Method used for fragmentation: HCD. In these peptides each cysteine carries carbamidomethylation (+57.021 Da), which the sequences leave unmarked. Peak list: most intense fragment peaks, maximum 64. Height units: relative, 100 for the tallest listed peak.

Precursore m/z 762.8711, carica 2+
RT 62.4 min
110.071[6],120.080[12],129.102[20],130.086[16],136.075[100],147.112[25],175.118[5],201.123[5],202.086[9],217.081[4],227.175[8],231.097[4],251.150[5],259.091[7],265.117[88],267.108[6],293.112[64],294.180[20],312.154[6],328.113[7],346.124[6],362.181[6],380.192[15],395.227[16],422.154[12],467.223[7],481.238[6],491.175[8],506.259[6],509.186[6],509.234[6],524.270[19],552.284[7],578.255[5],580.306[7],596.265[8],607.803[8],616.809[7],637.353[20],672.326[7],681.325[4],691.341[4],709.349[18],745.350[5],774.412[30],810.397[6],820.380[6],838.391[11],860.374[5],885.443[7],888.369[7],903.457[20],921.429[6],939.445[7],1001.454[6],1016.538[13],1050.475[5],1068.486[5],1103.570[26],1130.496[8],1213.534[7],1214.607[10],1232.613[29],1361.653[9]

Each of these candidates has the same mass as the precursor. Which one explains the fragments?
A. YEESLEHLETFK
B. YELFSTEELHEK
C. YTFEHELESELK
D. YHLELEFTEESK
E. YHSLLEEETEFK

A, i.e. YEESLEHLETFK. The b and y ion matches total 20 for A, 7 for B, 4 for C, 3 for D and 6 for E.

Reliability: 90%
What each peak is: 110.071 is H immonium; 120.080 is F immonium; 129.102 is y1-18; 130.086 is y1-17; 136.075 is Y immonium; 147.112 is y1; 201.123 is internal-SL; 217.081 is internal-ES; 231.097 is internal-ET; 251.150 is internal-HL; 259.091 is internal-EE; 265.117 is a2; 267.108 is internal-EH; 293.112 is b2; 294.180 is y2; 328.113 is internal-EES-18; 346.124 is internal-EES; 362.181 is internal-LEH-18; 380.192 is internal-LEH; 395.227 is y3; 422.154 is b3; 467.223 is internal-SLEH; 481.238 is internal-HLET; 491.175 is b4-18; 506.259 is y4-18; 509.186 is b4; 509.234 is internal-EHLE; 524.270 is y4; 552.284 is y9^2; 607.803 is y10-18^2; 616.809 is y10^2; 637.353 is y5; 672.326 is y11-18^2; 681.325 is y11^2; 774.412 is y6; 860.374 is a7; 885.443 is y7-18; 888.369 is b7; 903.457 is y7; 1001.454 is b8; 1016.538 is y8; 1103.570 is y9; 1130.496 is b9; 1213.534 is b10-18; 1214.607 is y10-18; 1232.613 is y10; 1361.653 is y11